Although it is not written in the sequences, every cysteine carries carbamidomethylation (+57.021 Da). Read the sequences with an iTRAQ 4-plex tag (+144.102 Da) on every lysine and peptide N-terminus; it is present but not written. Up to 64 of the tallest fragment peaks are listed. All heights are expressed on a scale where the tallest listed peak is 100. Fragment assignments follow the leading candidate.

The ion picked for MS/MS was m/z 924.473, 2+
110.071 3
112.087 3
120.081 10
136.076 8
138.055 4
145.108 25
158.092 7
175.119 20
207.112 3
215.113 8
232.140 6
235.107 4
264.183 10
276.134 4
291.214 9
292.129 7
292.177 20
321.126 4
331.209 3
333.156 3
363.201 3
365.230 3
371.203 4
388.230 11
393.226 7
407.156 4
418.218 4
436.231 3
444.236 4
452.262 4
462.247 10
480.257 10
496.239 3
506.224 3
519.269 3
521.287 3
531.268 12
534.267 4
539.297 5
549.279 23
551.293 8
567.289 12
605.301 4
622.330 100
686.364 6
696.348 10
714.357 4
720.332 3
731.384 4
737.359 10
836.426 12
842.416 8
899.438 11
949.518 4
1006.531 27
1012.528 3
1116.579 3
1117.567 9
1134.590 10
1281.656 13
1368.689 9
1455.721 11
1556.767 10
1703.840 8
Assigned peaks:
y(1): 175.119
y(2): 232.140
y(3): 331.209
y(4): 388.230
y(5): 551.293
y(6): 622.330
y(7): 737.359
y(8): 836.426
y(9): 949.518
y(10): 1006.531
y(11): 1134.590
y(12): 1281.656
y(13): 1368.689
y(14): 1455.721
y(15): 1556.767
b(1): 292.177
b(2): 393.226
b(3): 480.257
b(4): 567.289
b(5): 714.357
b(6): 842.416
b(7): 899.438
b(8): 1012.528
y(1)-NH3: 158.092
y(2)-NH3: 215.113
y(4)-NH3: 371.203
y(5)-NH3: 534.267
y(6)-NH3: 605.301
y(7)-NH3: 720.332
y(11)-H2O: 1116.579
y(11)-NH3: 1117.567
b(3)-H2O: 462.247
b(4)-H2O: 549.279
b(5)-H2O: 696.348
a(1): 264.183
a(2): 365.230
a(3): 452.262
a(4): 539.297
a(5): 686.364
internal-SF-CO: 207.112
internal-SF: 235.107
internal-FQ: 276.134
internal-AYG: 292.129
internal-FQG: 333.156
internal-DAYG: 407.156
R-NH3 immonium: 112.087
F immonium: 120.081
Y immonium: 136.076
intact tag: 145.108
Sequence: FTSSFQGIVDAYGVGR
Probability correct: 99%
Modified residues: only the fixed ones | Elemental formula: C81[13C]3H126N21[15N]O25 | Backbone bonds with an ion: 15 of 15 | Stretches of unproven order: none

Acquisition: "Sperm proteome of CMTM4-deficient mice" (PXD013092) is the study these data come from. Species sampled: Mus musculus. Sample conditions: material: sperm; itraq mix: Cmtm4 knockout and wild type. Digest: trypsin. Acquired on Q Exactive.